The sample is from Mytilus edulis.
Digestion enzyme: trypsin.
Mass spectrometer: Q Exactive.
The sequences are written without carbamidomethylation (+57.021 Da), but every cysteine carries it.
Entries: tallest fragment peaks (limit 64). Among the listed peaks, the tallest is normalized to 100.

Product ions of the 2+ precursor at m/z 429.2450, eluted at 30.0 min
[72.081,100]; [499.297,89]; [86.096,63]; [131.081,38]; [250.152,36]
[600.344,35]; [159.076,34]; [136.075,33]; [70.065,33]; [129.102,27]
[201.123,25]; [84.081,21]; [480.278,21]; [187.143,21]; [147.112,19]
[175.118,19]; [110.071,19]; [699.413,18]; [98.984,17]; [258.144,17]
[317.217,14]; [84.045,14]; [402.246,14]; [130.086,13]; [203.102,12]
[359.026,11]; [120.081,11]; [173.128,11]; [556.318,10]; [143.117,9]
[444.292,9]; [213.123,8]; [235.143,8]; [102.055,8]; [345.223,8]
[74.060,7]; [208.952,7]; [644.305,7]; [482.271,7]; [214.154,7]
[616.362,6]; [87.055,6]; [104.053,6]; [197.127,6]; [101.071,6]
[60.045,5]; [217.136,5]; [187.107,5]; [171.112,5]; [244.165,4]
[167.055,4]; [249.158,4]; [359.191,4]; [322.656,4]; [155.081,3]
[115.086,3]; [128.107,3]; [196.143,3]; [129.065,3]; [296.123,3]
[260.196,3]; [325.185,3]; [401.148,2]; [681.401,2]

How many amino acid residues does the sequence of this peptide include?
9 amino acid residues.

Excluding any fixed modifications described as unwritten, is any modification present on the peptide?
None.

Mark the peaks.
y1 = 175.12, y3 = 345.22, y4 = 402.25, y5 = 499.30, y5++ = 250.15, y6 = 600.34, y7 = 699.41, b2 = 159.08, b3 = 258.14, b4 = 359.19, y5-NH3 = 482.27, y7-H2O = 681.40, a1 = 60.05, a2 = 131.08, internal-AV-CO = 143.12, internal-PG = 155.08, internal-AV = 171.11, internal-VT-CO = 173.13, internal-VT = 201.12, internal-PGGL = 325.19, imm(P) = 70.07, imm(V) = 72.08, imm(T) = 74.06, imm(L/I) = 86.10

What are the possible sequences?
SAVTPGGLR, probability 0.99

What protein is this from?
Serine hydroxymethyltransferase (MEDL_22890, A0A8S3RQZ8), residues 397 to 405.

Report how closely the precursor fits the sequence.
The calculated value is m/z 429.2456, and the resulting error is -1.4 ppm.